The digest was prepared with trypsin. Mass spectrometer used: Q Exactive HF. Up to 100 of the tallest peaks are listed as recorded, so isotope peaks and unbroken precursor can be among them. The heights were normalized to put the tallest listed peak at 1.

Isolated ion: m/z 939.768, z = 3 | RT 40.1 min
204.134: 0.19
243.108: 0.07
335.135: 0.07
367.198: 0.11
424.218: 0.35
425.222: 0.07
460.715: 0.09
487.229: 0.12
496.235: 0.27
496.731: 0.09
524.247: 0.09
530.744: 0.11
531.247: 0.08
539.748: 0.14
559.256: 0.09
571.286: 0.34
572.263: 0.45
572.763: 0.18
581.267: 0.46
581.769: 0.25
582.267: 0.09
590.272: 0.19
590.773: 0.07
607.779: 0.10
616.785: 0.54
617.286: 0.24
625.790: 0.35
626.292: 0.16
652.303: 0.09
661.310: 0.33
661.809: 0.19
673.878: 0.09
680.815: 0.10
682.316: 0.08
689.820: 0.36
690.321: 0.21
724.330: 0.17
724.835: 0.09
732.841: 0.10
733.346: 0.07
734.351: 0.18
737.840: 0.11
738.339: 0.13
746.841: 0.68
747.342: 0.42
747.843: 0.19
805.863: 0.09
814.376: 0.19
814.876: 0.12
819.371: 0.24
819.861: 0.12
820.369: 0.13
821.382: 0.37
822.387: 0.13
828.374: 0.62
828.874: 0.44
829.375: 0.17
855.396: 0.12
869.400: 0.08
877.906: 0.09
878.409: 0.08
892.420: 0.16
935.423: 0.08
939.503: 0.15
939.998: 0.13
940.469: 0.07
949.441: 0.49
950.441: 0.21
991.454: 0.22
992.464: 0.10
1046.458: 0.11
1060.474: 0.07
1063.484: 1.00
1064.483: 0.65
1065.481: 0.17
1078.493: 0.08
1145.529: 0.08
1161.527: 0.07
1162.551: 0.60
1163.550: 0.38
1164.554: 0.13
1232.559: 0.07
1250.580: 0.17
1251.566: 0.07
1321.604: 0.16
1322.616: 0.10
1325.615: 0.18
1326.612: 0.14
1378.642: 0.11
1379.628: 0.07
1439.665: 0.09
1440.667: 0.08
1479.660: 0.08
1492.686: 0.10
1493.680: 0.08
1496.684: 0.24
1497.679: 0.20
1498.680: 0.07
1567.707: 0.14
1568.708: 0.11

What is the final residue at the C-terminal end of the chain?
Lysine, written K.

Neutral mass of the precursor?
Using (m/z − 1.00728) × 3, the mass is 2816.282 Da.

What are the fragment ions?
y10 at 1063.484, b16(2+) at 746.841, y10 M+1 at 1064.483, b17(2+) at 828.374, y11 at 1162.551, b13-H2O(2+) at 616.785, y9 at 949.441, b6 at 581.267, b17(2+) M+1 at 828.874, b16(2+) M+1 at 747.342, y11 M+1 at 1163.550, y7 at 821.382, b15(2+) at 689.820, y4 at 424.218, b13(2+) at 625.790, y5 at 571.286, b14(2+) at 661.310, b10(2+) at 496.235, y14 at 1496.684, b13-H2O(2+) M+1 at 617.286, b8 at 819.371, b10 at 991.454, b15(2+) M+1 at 690.321, y9 M+1 at 950.441, y14 M+1 at 1497.679, b14(2+) M+1 at 661.809, b16(2+) M+2 at 747.843, b12(2+) at 590.272, y2 at 204.134, y12 at 1325.615, y6 at 734.351, b17(2+) M+2 at 829.375, y10 M+2 at 1065.481, b13 at 1250.580, b13(2+) M+1 at 626.292, b14 at 1321.604, y8 at 892.420, y12 M+1 at 1326.612, b11(2+) at 539.748, y15 at 1567.707, y11 M+2 at 1164.554, b17-NH3(2+) M+1 at 820.369, b16-H2O(2+) M+1 at 738.339, y7 M+1 at 822.387, b17-NH3(2+) at 819.861, b10-H2O(2+) at 487.229, b16-H2O(2+) at 737.840, b15 at 1378.642, y15 M+1 at 1568.708, y10-NH3 at 1046.458, y3 at 367.198, b11-H2O(2+) at 530.744, b16 at 1492.686, b14 M+1 at 1322.616, b15-H2O(2+) at 680.815, b10 M+1 at 992.464, y13 at 1439.665, b14-H2O(2+) at 652.303, b18(2+) at 877.906, b9(2+) at 460.715, b5 at 524.247, b6 M+1 at 582.267, y11-NH3 at 1145.529, b11-H2O(2+) M+1 at 531.247, b18(2+) M+1 at 878.409, b16 M+1 at 1493.680, b7 at 682.316, b11 at 1078.493, y14-NH3 at 1479.660, b18-NH3(2+) at 869.400, y13 M+1 at 1440.667, b12-H2O at 1161.527, y14 M+2 at 1498.680, b13-H2O at 1232.559, b12(2+) M+1 at 590.773, AGN internal at 243.108, y4 M+1 at 425.222, b11-H2O at 1060.474, GNY internal at 335.135

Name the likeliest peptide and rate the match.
{"DTLGHGTHTASTAAGNYVNGASYFGYGK": "confident"}

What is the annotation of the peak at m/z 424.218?
Ion y4 is the peak at m/z 424.218: the last 4 residues (GYGK), charge 1+.

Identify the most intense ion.
The signal at m/z 1063.484 is annotated y10: the last 10 residues (NGASYFGYGK), charge 1+.

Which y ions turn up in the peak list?
y2, y3, y4, y5, y6, y7, y8, y9, y10, y11, y12, y13, y14 and y15.

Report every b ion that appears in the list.
b5, b6, b7, b8, b9, b10, b11, b12, b13, b14, b15, b16, b17 and b18.